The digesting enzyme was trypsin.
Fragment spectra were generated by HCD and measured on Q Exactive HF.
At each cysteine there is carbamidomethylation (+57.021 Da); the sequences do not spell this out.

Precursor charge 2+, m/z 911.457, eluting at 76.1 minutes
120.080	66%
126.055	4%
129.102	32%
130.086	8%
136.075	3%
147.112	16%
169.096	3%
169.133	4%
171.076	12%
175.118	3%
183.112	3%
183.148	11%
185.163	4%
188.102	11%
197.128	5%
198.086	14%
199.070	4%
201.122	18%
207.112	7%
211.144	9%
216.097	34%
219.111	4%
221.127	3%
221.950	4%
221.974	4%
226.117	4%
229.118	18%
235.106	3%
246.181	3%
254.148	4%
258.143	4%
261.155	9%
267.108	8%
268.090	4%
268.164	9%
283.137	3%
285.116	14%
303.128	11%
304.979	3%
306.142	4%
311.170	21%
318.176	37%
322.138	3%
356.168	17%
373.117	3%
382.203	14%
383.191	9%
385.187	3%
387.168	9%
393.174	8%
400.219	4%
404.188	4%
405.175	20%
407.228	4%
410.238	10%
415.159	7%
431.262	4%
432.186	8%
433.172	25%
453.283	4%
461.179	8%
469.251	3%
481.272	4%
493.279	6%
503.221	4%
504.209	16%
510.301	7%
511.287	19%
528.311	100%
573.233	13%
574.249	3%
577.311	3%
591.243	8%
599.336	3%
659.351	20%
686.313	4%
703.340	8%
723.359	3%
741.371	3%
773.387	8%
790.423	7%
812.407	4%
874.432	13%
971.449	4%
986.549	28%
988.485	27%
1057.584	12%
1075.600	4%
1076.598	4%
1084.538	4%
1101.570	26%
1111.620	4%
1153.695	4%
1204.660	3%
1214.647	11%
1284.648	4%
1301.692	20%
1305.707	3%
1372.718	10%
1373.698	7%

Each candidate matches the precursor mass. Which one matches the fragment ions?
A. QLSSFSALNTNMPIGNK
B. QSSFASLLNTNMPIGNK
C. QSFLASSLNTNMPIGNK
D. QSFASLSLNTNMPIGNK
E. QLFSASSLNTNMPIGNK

Answer: B
Count the b and y ions that match: 10 for A, 15 for B, 11 for C, 12 for D and 10 for E.

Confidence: confident
Identified fragments:
- y1, 147.112
- y2, 261.155
- y3, 318.176
- y4, 431.262
- y5, 528.311
- y6, 659.351
- y7, 773.387
- y8, 874.432
- y9, 988.485
- y10, 1101.570
- y11, 1214.647
- y12, 1301.692
- y13, 1372.718
- b2, 216.097
- b3, 303.128
- y1-H2O, 129.102
- y1-NH3, 130.086
- y5-NH3, 511.287
- y9-NH3, 971.449
- y10-NH3, 1084.538
- y12-NH3, 1284.648
- b2-H2O, 198.086
- b2-NH3, 199.070
- b3-H2O, 285.116
- b4-H2O, 432.186
- b4-NH3, 433.172
- b5-H2O, 503.221
- b5-NH3, 504.209
- b6-NH3, 591.243
- b7-H2O, 703.340
- a2, 188.102
- SL-H2O internal, 183.112
- PI-CO internal, 183.148
- SL internal, 201.122
- SF-CO internal, 207.112
- PI internal, 211.144
- FA internal, 219.111
- SF internal, 235.106
- PIG internal, 268.164
- SFA internal, 306.142
- SSF internal, 322.138
- SSFA internal, 393.174
- NTNM internal, 461.179
- F immonium, 120.080